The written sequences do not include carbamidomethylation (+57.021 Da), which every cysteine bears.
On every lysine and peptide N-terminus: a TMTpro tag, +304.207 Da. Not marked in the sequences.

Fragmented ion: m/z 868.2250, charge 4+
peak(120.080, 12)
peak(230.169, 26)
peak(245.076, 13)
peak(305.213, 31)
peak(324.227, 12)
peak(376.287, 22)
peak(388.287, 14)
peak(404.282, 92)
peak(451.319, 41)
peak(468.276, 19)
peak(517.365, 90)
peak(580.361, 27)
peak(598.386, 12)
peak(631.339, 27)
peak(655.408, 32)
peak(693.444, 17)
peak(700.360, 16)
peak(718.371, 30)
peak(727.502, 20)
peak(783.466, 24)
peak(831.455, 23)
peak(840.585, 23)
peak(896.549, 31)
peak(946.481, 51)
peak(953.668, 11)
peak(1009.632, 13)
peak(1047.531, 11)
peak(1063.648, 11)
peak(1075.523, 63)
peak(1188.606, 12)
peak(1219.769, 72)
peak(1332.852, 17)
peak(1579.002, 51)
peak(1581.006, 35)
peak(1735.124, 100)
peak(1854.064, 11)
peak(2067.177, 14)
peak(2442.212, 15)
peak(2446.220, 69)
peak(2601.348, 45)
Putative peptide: YYSLDELSQGGVEEDLKELLKE
Estimated confidence: 0.99
Modified residues: only the fixed ones; Elemental formula: C137[13C]21H252N28[15N]6O51; Mass error: +0.3 ppm; Matched intensity: 28%; Backbone bonds with an ion: 11 of 21; Source protein: Serine/threonine-protein phosphatase CPPED1 (Cpped1, Q8BFS6); Residues: 291-312; Species: Mus musculus; Precursor neutral mass: 3468.871 Da; Order taken from the database: S8-Q9, G10-V12, E13-L19, K21-E22
Marked peaks: b6 (1075.523), b5 (946.481), cleaved tag (305.213), b3 (718.371), y2 (580.361), b2 (631.339), b4 (831.455), b1 (468.276), y3 (693.444), b3-H2O (700.360), y13 (2067.177), b7 (1188.606), a6 (1047.531), y10 (1854.064)

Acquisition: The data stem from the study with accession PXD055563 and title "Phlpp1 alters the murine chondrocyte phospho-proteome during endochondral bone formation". The sample was prepared from Mus musculus. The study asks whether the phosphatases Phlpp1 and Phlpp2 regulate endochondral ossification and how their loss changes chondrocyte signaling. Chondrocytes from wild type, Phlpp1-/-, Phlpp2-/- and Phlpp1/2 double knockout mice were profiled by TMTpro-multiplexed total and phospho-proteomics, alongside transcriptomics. Recorded for this sample: material: chondrocytes; extract: total protein (unenriched); fraction: 11. The digest was prepared with trypsin. Acquisition was done on Orbitrap Fusion Lumos.